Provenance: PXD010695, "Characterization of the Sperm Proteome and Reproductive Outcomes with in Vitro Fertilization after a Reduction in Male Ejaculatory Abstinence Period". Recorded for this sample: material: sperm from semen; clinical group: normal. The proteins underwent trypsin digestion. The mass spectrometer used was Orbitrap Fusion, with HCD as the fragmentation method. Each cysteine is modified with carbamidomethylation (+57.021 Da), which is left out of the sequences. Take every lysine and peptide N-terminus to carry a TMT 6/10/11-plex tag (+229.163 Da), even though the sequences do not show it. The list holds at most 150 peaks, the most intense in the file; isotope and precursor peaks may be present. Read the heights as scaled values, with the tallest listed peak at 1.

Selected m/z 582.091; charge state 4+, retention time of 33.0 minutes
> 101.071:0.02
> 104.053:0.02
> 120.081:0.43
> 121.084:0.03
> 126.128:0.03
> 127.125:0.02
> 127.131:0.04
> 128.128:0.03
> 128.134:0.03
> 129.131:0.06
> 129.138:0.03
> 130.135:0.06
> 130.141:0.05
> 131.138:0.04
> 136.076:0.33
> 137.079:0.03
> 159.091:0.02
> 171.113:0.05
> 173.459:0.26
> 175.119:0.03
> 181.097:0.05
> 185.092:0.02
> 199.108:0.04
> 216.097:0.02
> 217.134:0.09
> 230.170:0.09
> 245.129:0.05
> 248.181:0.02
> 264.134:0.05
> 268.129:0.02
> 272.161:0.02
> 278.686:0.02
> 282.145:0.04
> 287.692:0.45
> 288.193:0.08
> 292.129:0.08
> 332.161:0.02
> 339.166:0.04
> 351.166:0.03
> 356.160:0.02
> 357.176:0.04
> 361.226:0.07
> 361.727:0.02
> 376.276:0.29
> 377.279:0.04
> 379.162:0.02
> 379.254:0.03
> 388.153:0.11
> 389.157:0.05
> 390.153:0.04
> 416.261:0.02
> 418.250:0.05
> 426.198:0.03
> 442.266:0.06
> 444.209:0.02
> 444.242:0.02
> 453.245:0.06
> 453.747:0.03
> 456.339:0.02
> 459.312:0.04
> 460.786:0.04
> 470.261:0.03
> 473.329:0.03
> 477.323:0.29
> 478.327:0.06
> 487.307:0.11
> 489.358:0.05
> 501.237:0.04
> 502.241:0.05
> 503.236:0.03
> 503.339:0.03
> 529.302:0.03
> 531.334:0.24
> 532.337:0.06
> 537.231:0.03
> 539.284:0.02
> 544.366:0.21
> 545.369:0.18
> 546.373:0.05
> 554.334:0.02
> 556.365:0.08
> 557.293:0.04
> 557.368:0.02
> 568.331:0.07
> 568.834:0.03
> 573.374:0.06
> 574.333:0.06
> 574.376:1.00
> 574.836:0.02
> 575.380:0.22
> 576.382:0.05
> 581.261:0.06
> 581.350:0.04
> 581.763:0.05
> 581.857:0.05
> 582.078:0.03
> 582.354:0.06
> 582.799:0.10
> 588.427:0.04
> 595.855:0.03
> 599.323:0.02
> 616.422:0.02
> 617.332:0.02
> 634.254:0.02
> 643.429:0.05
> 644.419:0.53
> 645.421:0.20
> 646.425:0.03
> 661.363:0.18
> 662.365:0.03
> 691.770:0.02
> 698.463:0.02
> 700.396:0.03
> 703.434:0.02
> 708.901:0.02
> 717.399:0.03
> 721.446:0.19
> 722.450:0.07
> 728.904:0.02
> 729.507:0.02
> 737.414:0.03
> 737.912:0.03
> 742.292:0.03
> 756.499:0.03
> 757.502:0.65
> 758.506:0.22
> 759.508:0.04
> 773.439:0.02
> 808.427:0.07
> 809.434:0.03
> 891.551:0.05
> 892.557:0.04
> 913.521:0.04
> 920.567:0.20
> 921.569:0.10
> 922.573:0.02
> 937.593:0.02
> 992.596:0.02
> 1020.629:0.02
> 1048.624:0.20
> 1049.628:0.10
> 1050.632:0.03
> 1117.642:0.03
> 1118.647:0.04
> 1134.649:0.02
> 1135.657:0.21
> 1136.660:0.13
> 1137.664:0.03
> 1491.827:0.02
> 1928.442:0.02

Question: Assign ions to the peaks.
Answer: 101.071 -> imm. Q, 120.081 -> imm. F, 121.084 -> imm. F 13C, 126.128 -> reporter ion, 127.125 -> reporter ion, 127.131 -> reporter ion, 128.128 -> reporter ion, 128.134 -> reporter ion, 129.131 -> reporter ion, 129.138 -> reporter ion, 130.135 -> reporter ion, 130.141 -> reporter ion, 131.138 -> reporter ion, 136.076 -> imm. Y, 137.079 -> imm. Y 13C, 171.113 -> GL internal, 181.097 -> PT-H2O internal, 185.092 -> SP internal, 199.108 -> PT internal, 216.097 -> QS internal, 217.134 -> FP-CO internal, 230.170 -> tag ion, 245.129 -> FP internal, 264.134 -> YQ-CO internal, 272.161 -> TGL internal, 278.686 -> y3-H2O^2+, 287.692 -> y3^2+, 288.193 -> y3^2+ 13C, 292.129 -> YQ internal, 357.176 -> PTTG internal, 361.226 -> y4^2+, 361.727 -> y4^2+ 13C, 376.276 -> y1, 377.279 -> y1 13C, 379.162 -> YQS internal, 418.250 -> b2, 459.312 -> y2-H2O, 470.261 -> PTTGL internal, 477.323 -> y2, 478.327 -> y2 13C, 503.339 -> a3, 531.334 -> b3, 532.337 -> b3 13C, 556.365 -> y3-H2O, 557.368 -> y3-H2O 13C, 574.376 -> y3, 575.380 -> y3 13C, 576.382 -> y3 13C2, 595.855 -> y9^2+, 616.422 -> a4, 617.332 -> PTTGLF internal, 644.419 -> b4, 645.421 -> b4 13C, 646.425 -> b4 13C2, 703.434 -> y4-H2O, 721.446 -> y4, 722.450 -> y4 13C, 729.507 -> a5, 757.502 -> b5, 758.506 -> b5 13C, 759.508 -> b5 13C2, 891.551 -> y6, 892.557 -> y6 13C, 920.567 -> b6, 921.569 -> b6 13C, 922.573 -> b6 13C2, 992.596 -> y7, 1020.629 -> a7, 1048.624 -> b7, 1049.628 -> b7 13C, 1050.632 -> b7 13C2, 1117.642 -> b8-H2O, 1118.647 -> b8-H2O 13C, 1135.657 -> b8, 1136.660 -> b8 13C, 1137.664 -> b8 13C2, 1491.827 -> b12

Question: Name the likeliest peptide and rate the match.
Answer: STLLLYQSPTTGLFPTK (99%)

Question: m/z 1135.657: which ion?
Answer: Peak at m/z 1135.657, assigned b8: the first 8 residues (STLLLYQS), charge 1+.